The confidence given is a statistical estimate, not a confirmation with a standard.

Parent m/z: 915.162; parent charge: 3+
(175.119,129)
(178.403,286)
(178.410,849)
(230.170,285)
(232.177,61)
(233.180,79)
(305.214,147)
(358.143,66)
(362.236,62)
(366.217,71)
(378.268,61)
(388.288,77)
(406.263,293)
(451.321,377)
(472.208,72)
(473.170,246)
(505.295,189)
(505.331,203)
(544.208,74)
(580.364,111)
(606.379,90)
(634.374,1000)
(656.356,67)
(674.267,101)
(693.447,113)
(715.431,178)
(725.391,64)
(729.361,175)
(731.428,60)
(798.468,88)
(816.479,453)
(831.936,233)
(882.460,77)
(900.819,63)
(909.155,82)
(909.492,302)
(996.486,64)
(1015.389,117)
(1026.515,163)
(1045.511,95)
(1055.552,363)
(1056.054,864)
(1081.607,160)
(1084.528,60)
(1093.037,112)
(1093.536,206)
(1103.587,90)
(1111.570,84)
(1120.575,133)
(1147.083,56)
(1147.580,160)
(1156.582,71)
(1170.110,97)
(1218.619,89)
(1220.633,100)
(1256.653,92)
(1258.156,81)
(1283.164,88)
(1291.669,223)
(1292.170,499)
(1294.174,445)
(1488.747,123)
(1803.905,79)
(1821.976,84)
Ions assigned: 305.21 is cleaved tag, 378.27 is a1+, 406.26 is b1+, 451.32 is y1+, 505.33 is b2+, 580.36 is y2+, 606.38 is a3+, 634.37 is b3+, 693.45 is y3+, 731.43 is b4+, 909.16 is parent-H2O+++, 909.49 is parent-NH3+++, 1055.55 is y17++, 1056.05 is y17++ isotope, 1081.61 is y7+, 1111.57 is y18-NH3++, 1218.62 is y8+, 1488.75 is y11+
Proposed peptides:
- (+304.21)-TVEPPISQVGNVDTASELEK(+304.21) with a sodium ion in place of a proton (+21.982 Da); the site is not settled	90%
Source protein: SR-related and CTD-associated factor 4 (SCAF4, O95104)
Organism: Homo sapiens

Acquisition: The sample was sourced from Homo sapiens. Proteins were digested with trypsin. Setup: Orbitrap Fusion Lumos, HCD.